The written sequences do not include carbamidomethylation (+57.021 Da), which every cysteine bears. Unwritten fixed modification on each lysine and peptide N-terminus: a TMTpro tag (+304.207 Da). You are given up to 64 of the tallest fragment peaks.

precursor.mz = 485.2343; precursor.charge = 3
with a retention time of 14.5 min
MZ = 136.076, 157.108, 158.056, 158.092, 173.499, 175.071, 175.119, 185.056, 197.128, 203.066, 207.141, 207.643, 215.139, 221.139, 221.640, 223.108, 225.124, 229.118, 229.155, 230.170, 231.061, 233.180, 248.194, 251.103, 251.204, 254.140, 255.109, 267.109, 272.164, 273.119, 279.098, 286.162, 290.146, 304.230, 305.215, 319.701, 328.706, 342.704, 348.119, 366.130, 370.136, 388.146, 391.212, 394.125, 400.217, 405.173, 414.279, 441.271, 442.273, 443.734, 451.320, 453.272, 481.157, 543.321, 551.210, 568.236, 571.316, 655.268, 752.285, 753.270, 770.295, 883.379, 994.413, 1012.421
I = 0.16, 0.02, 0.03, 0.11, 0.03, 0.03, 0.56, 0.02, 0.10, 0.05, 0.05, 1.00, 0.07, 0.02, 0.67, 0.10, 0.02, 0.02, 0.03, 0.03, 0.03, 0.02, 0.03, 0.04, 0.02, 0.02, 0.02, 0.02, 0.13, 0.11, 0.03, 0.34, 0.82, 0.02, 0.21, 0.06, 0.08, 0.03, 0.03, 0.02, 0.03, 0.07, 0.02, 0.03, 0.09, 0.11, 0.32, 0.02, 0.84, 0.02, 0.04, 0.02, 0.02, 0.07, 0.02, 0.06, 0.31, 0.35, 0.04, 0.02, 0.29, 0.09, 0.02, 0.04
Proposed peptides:
1. HEIDSYDDR (near certain)
Chemical formula: C55[13C]7H93N15[15N]2O23
Calculated monoisotopic mass: 1452.6806 Da
Precursor error: +0.3 ppm
Share of listed intensity explained: 76%
Cleavages seen: 8 of 8
Protein's organism: Rattus norvegicus
Neutral mass: 1452.681 Da
Assigned peaks: 136.076 Imm-Y, 157.108 y1-18, 158.092 y1-17, 175.071 int DS-28, 175.119 y1, 185.056 int DS-18, 203.066 int DS, 221.640 b1^2+, 223.108 int SY-28, 229.118 int ID, 231.061 int DD, 251.103 int SY, 273.119 y2-17, 279.098 int YD, 286.162 b2^2+, 290.146 y2, 305.215 tag ion, 342.704 b3^2+, 348.119 int DSY-18, 366.130 int DSY, 388.146 y3-17, 391.212 b4-18^2+, 394.125 int YDD, 400.217 b4^2+, 405.173 y3, 414.279 a1, 442.273 b1, 443.734 b5^2+, 481.157 int DSYD, 543.321 a2, 551.210 y4-17, 568.236 y4, 571.316 b2, 655.268 y5, 752.285 y6-18, 753.270 y6-17, 770.295 y6, 883.379 y7, 994.413 y8-18, 1012.421 y8

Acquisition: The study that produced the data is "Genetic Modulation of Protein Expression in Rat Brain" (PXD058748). The origin of the sample is Rattus norvegicus. Conditions of this sample: material: whole brain. Peptides were generated by digestion with trypsin. The instrument was Orbitrap Fusion, and the fragmentation method was HCD.